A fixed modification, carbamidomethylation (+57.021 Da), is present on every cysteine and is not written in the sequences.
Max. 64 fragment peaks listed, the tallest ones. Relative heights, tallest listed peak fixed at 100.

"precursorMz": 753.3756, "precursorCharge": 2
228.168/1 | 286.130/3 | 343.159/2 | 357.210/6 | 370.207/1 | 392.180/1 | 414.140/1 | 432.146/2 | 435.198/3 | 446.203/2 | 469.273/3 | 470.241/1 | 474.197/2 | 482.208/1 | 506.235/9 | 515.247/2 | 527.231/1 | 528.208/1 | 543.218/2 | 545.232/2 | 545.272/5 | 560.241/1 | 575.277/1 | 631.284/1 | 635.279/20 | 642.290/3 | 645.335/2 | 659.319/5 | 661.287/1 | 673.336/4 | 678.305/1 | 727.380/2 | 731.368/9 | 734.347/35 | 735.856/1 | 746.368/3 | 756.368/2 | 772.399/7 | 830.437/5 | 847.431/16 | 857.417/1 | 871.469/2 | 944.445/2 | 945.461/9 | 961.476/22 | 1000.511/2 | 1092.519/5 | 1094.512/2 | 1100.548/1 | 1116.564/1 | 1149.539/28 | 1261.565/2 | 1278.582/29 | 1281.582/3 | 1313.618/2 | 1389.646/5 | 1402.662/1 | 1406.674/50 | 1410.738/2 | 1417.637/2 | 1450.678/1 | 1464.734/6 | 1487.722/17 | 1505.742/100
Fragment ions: prec = 1505.74, y(12) = 1406.67, y(6) = 734.35, y(11) = 1278.58, y(10) = 1149.54, y(8) = 961.48, y(5) = 635.28, y(7) = 847.43, y(4) = 506.24, b(7) = 772.40, b(3) = 357.21, b(5) = 545.27, y(9) = 1092.52, y(12)-NH3 = 1389.65, b(6) = 659.32, y(3) = 435.20, b(6)-NH3 = 642.29, b(8) = 871.47, internal KEGM = 446.20, b(9) = 1000.51, y(8)-NH3 = 944.45, y(11)-NH3 = 1261.57, b(12)-H2O = 1313.62, b(2) = 228.17, y(11)-NH3++ = 631.28, y(10)++ = 575.28
Best candidate: VKEGMNIVEAMER, 0.99
Chemical formula: C62H108N18O21S2
Error: -0.8 ppm
Protein: Peptidyl-prolyl cis-trans isomerase A (Ppia, P17742)
Location: 132-144
Protein's organism: Mus musculus
Residues the ladder does not order: M11-R13

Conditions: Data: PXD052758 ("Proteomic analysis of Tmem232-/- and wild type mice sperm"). Source organism: Mus musculus. Sample details: material: sperm from caudal epididymis; time: 8 weeks old; multiplexed genotypes: Tmem232 knockout and wild type. Digestion enzyme: trypsin. Run on timsTOF Pro. Peaks come from MaxQuant's processed lists, in which most multiply charged fragments are given as 1+.